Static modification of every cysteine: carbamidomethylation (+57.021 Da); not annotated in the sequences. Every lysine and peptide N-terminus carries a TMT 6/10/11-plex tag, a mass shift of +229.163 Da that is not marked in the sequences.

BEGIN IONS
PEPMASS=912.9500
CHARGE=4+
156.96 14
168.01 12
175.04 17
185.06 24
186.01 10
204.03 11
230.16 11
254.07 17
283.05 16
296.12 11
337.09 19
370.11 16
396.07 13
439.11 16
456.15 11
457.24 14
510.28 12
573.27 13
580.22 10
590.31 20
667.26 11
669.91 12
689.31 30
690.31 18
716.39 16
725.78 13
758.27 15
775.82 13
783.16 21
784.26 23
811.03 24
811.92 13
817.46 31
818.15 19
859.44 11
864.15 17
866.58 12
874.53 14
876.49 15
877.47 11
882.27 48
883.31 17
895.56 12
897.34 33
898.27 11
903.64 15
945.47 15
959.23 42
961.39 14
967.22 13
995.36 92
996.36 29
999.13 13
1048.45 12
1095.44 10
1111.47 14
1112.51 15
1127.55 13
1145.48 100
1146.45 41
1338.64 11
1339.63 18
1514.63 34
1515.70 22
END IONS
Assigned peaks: none made
Interpretation: no confident match
Measured neutral mass: 3647.771 Da

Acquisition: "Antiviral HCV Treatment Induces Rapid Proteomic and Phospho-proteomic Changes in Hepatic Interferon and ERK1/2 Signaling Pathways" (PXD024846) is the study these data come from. The sample under study is from Homo sapiens. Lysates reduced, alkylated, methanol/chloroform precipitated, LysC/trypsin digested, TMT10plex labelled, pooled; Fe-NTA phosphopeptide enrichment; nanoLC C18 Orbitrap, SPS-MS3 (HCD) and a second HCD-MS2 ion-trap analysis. Sample conditions: material: liver biopsy; clinical group: chronic hepatitis C virus infection; treatment: before and after direct-acting antiviral therapy mixed in TMT plex. MS/MS acquired on Orbitrap Fusion. Fragment m/z values are accurate only to about 0.5.